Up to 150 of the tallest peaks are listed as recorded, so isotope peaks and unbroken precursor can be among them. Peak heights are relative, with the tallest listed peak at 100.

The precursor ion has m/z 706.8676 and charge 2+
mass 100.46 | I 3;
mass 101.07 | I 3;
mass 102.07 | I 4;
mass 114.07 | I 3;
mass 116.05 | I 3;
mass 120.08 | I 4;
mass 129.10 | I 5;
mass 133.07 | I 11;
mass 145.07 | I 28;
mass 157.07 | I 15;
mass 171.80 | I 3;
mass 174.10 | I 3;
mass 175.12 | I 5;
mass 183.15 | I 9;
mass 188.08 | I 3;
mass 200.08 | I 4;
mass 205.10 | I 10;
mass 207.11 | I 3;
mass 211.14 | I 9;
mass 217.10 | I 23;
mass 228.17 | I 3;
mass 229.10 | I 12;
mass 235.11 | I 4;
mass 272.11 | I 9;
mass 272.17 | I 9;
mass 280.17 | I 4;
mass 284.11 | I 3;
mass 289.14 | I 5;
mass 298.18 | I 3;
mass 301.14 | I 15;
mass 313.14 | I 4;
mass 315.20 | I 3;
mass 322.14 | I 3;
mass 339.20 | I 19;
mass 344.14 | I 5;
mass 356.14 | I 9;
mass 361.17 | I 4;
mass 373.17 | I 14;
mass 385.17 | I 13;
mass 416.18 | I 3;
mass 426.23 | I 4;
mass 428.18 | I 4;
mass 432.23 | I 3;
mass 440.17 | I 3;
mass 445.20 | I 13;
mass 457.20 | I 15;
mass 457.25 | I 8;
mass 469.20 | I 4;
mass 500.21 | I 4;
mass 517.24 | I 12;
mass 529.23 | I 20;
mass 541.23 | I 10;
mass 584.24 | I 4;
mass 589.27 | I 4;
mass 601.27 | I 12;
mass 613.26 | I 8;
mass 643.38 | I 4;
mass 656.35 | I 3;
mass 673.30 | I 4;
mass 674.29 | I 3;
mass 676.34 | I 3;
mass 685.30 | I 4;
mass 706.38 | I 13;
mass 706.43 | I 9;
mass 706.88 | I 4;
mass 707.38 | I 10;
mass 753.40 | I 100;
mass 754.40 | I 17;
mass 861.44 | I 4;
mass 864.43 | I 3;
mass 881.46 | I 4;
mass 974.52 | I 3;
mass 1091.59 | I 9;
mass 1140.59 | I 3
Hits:
- SFSPLQPGAAPQGR	99%
Chemical formula: C62H97N19O19; Calculated mass: 1411.7208 Da; Matched intensity: 32%; Bonds covered: 7 of 13; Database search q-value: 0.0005; Precursor neutral mass: 1411.721 Da; Order taken from the database: S1-F2, P4-L5, G8-A10, P11-G13
Matched peaks: 753.40 is y(8); 339.20 is internal-PLQ; 754.40 is y(8) isotope; 1091.59 is y(11); 457.25 is y(4); 175.12 is y(1); 426.23 is internal-SPLQ; 235.11 is b(2); 881.46 is y(9); 120.08 is immonium F; 280.17 is internal-SPL-18; 207.11 is a(2); 101.07 is immonium Q; 864.43 is y(9)-17; 322.14 is b(3); 656.35 is y(7); 298.18 is internal-SPL

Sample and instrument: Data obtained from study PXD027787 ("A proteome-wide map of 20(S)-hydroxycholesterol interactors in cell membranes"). The specimen is from Mus musculus. The sample: strain: NIH3T3; material: cell lysate; extract: biotinylated 20(S)-hydroxycholesterol probe pulldown. The digest was prepared with trypsin. The technique used to fragment the peptides was HCD.